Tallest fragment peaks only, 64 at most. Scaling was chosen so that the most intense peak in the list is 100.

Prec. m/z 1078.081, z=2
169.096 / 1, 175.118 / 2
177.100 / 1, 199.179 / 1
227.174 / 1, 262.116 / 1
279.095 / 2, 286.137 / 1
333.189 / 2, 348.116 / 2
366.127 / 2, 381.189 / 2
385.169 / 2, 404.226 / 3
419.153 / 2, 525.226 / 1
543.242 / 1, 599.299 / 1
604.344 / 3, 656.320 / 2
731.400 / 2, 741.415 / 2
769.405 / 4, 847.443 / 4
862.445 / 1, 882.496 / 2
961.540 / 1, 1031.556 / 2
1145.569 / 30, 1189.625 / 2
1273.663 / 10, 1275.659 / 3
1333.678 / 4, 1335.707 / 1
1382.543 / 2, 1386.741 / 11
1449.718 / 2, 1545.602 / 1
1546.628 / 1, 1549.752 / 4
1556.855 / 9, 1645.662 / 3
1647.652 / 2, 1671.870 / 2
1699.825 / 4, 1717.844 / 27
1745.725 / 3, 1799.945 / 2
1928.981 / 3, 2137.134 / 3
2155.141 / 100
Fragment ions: 175.118 is y1; 731.400 is y7; 862.445 is y8; 1145.569 is y10; 1273.663 is y11; 1386.741 is y12; 1556.855 is y14; 1671.870 is y15; 1799.945 is y16; 1928.981 is y17; 227.174 is b2; 599.299 is b5; 656.320 is b6; 769.405 is b7; 882.496 is b8; 741.415 is y13-H2O++; 199.179 is a2; 2155.141 is parent; 286.137 is int DGI
Suggested sequence: LLEQDGIIKPWMGGEISLR
Confidence: 0.99
Mods: none
Formula: C97H159N25O28S
Theoretical neutral mass: 2154.1507 Da
Matched intensity: 67%
Backbone bonds with an ion: 11 of 18
Protein match: Bifunctional ligase/repressor BirA (birA, P06709)
Protein positions: 299-317
Organism: Escherichia coli
Measured neutral mass: 2154.147 Da
Peptide ends: one end was not made by the enzyme
Order not shown by the fragments: P10-W11, G13-L18

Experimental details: Sample from Homo sapiens. Sample details: strain: HCT116; material: cells; treatment: doxorubicin and biotin; dose: doxorubicin 1 µM; biotin 50 µM; time: 24 h; medium: McCoy's 5A with dialyzed FBS; extract: streptavidin enrichment of biotinylated proteins. Protease for the digest: trypsin. The instrument used was Q Exactive. The peak lists were processed by MaxQuant, which moves fragments of known charge to their 1+ m/z.